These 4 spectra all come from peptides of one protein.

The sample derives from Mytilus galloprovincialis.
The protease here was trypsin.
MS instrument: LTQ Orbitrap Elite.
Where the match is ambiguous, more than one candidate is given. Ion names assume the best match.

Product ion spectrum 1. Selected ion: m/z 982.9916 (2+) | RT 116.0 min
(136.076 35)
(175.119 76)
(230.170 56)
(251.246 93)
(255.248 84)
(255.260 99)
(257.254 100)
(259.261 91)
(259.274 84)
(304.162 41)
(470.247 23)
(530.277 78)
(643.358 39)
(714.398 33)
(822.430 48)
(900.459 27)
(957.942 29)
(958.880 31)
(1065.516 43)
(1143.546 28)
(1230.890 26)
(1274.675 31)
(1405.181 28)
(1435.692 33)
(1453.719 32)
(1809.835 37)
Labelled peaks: y1 (175.119); y2 (304.162); y6 (822.430); y8 (1065.516); y12 (1435.692); b3 (530.277); b4 (643.358); b5 (714.398); b7 (900.459); b9 (1143.546); imm(Y) (136.076); intact tag (230.170)
Ranking:
#1 [+229.1629]-GQDLAADNEIYLEER [0.99]

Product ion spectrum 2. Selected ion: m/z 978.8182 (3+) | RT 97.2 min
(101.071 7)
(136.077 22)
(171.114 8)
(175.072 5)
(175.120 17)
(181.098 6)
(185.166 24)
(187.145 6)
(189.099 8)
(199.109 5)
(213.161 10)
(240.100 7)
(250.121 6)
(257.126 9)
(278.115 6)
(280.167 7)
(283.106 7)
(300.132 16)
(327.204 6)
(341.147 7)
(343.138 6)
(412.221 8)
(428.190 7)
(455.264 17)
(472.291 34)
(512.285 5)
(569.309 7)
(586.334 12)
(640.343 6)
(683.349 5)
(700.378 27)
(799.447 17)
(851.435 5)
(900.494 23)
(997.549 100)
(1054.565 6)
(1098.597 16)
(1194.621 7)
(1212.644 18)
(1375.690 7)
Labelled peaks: y1 (175.120); y4 (472.291); y5 (586.334); y6 (700.378); y7 (799.447); y8 (900.494); y9 (997.549); y10 (1098.597); y11 (1212.644); b2 (213.161); b3 (327.204); b5 (512.285); b6 (640.343); y4-NH3 (455.264); y5-NH3 (569.309); y6-NH3 (683.349); y11-H2O (1194.621); b8-H2O (851.435); a2 (185.166); internal-TP-CO (171.114); internal-SS (175.072); internal-TP-H2O (181.098); internal-TP (199.109); internal-NY-CO (250.121); internal-QQ (257.126); internal-NY (278.115); internal-NGQ (300.132); internal-PTVN (412.221); internal-NGQQ (428.190); imm(Q) (101.071); imm(Y) (136.077)
Ranking:
#1 VINGQQQTIDSSSSNYNTPTVNNPSLR [0.99]

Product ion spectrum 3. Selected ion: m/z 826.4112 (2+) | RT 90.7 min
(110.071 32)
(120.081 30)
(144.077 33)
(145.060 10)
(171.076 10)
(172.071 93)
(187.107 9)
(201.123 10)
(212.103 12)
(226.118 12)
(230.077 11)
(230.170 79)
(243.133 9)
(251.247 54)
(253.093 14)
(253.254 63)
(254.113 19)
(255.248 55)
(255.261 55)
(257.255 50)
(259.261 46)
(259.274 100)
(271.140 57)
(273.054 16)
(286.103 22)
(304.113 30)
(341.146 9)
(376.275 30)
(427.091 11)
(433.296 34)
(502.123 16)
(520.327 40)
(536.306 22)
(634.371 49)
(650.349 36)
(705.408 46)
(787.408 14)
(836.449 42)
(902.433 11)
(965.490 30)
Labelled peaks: y1 (376.275); y2 (433.296); y3 (520.327); y4 (634.371); y5 (705.408); y6 (836.449); y7 (965.490); b2 (172.071); b3 (271.140); b3-NH3 (254.113); b4-NH3 (341.146); a2 (144.077); internal-STD-H2O (286.103); internal-STD (304.113); intact tag (230.170)
Ranking:
#1 NGVSTDIEMANSGK[+229.1629] [0.99]

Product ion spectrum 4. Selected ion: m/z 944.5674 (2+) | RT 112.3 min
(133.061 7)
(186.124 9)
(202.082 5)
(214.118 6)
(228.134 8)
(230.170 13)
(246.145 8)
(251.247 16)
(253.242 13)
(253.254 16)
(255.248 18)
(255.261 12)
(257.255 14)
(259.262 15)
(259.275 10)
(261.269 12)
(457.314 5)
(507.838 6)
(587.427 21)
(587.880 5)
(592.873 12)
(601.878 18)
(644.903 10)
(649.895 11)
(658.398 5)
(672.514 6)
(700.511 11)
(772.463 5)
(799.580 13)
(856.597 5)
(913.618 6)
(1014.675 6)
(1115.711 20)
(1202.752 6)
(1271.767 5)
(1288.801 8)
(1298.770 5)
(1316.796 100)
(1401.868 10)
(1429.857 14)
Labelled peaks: y1 (133.061); y2 (246.145); b1 (587.427); b2 (700.511); b3 (799.580); b4 (856.597); b5 (913.618); b6 (1014.675); b7 (1115.711); b8 (1202.752); b8²⁺ (601.878); b9 (1316.796); b11²⁺ (772.463); y2-H2O (228.134); b8-H2O²⁺ (592.873); b9-H2O (1298.770); b9-H2O²⁺ (649.895); a2 (672.514); a9 (1288.801); internal-NV-CO (186.124); internal-SN (202.082); internal-NV (214.118); intact tag (230.170)
Ranking:
#1 [+229.1629]-K[+229.1629]IVGGTTSNINVLN [0.99]

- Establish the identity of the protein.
  Hemicentin (MGAL_10B047027, A0A8B6FU41).